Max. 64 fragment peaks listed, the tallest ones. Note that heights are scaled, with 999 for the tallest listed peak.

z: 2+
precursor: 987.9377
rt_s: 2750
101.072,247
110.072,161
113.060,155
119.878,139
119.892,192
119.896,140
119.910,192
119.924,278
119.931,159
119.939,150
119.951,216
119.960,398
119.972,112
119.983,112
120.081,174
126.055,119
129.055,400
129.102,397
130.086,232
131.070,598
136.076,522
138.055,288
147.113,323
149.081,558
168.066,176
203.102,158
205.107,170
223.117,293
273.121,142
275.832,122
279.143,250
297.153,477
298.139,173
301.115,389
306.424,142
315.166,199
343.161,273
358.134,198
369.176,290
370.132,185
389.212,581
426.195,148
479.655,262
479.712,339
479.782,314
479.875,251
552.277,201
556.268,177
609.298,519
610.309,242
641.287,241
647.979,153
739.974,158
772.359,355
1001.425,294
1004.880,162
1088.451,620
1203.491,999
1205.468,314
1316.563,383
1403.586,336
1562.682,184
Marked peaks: y1+ +K at 147.113, y4+ +GGQ at 389.212, y5+ +Y at 552.277, y6+ +G at 609.298, y7+ +Y at 772.359, y9+ +ND at 1001.425, y10+ +S at 1088.451, y12+ +LN(+0.98) at 1316.563, y13+ +S at 1403.586, b4+ at 343.161, b13+ at 1203.491, y1-H2O+ at 129.102, y1-NH3+ at 130.086, y3-NH3+ at 315.166, b8-H2O+ at 641.287, immonium Q at 101.072, immonium Y at 136.076
Putative peptide: IGGDAGTSLN(+0.98)SNDYGYGGQK
Match confidence: secure
Mods: deamidation on N10 | Explained intensity: 39% | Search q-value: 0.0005 | From protein: Far upstream element-binding protein 1 (FUBP1, Q96AE4)

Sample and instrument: Species: Homo sapiens. The protein sample was treated with trypsin for digestion. Setup: Q Exactive, HCD.